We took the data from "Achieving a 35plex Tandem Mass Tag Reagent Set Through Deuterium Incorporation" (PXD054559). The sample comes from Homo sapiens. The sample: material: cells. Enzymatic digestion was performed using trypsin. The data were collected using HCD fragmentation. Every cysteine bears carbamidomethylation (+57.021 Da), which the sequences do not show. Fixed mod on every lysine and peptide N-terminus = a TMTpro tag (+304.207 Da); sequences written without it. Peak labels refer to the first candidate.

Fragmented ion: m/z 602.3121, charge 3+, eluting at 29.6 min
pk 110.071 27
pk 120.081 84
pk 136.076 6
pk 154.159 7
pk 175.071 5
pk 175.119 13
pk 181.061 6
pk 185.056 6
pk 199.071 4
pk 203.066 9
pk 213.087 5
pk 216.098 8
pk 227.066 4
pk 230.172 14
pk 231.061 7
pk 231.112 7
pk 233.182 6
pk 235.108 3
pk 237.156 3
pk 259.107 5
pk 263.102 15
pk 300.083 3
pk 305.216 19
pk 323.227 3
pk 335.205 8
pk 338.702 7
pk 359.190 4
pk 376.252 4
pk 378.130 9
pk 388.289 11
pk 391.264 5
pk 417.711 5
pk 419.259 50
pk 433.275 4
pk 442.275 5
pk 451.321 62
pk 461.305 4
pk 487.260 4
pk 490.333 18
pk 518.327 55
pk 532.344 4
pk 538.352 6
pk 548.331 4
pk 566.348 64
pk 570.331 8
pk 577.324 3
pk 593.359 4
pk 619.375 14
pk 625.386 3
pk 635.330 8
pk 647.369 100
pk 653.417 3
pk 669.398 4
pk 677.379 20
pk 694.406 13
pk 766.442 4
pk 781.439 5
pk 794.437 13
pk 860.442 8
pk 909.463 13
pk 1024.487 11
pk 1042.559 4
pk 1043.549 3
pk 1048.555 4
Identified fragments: y1 451.32; y2 566.35; y3 694.41; y4 781.44; b1 419.26; b2 518.33; b3 647.37; b4 794.44; b5 909.46; b6 1024.49; y3-NH3 677.38; y3-H2O++ 338.70; a1 391.26; a2 490.33; a3 619.38; a4 766.44; int. DS-CO 175.07; int. DS-H2O 185.06; int. DS 203.07; int. SQ 216.10; int. DD 231.06; int. FD-CO 235.11; int. FD 263.10; int. FDD 378.13; Imm-F 120.08; intact tag 305.22
Candidate: NVEFDDSQDK
ID confidence: near certain, 99%
Modifications: only the fixed ones
Formula: C65[13C]14H123N15[15N]4O28
Precursor error: +0.5 ppm
Share of listed intensity explained: 73%
Backbone bonds with an ion: 9 of 9
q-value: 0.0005
Observed mass: 1803.914 Da
Termini: one end was not made by the enzyme